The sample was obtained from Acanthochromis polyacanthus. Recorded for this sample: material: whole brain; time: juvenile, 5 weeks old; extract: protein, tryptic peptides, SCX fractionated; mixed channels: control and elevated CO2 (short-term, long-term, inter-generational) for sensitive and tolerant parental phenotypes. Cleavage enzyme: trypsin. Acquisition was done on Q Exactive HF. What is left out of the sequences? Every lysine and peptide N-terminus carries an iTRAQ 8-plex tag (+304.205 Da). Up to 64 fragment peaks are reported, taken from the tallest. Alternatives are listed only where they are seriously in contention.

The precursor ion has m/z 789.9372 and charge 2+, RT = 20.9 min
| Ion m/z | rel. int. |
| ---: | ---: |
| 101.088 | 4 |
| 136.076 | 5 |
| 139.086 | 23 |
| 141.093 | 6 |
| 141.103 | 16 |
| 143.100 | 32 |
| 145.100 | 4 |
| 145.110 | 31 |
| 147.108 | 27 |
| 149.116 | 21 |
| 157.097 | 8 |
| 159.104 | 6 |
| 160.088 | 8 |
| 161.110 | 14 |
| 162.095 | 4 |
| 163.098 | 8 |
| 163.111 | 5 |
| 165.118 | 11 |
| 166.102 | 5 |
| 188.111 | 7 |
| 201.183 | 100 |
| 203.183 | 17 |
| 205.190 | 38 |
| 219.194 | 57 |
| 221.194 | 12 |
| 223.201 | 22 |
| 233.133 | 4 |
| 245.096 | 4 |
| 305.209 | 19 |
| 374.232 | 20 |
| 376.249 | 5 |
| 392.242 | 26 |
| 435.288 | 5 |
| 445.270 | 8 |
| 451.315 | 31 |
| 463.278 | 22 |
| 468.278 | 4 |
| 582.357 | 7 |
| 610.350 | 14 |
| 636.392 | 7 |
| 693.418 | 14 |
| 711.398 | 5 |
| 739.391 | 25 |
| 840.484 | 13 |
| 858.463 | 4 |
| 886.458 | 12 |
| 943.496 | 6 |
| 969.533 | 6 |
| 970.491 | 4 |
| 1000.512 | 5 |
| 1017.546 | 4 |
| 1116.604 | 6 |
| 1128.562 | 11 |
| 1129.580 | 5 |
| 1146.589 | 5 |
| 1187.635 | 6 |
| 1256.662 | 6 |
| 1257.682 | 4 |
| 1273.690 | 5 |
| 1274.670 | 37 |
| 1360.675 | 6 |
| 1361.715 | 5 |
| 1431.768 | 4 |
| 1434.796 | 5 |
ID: SAFEFGGQK
Assignment confidence: 99%
Modified residues: only the fixed ones
Theoretical neutral mass: 1577.8663 Da
Mass error: -4.1 ppm
Share of listed intensity explained: 29%
Backbone bonds with an ion: 8 of 8
Precursor neutral mass: 1577.860 Da
Order taken from the database: none
Fragment ions:
  305.209 whole tag
  392.242 b_1
  435.288 a_2
  445.270 b_2-H2O
  451.315 y_1
  463.278 b_2
  582.357 a_3
  610.350 b_3
  636.392 y_3
  693.418 y_4
  711.398 a_4
  739.391 b_4
  840.484 y_5
  858.463 a_5
  886.458 b_5
  943.496 b_6
  969.533 y_6
  1000.512 b_7
  1116.604 y_7
  1128.562 b_8
  1187.635 y_8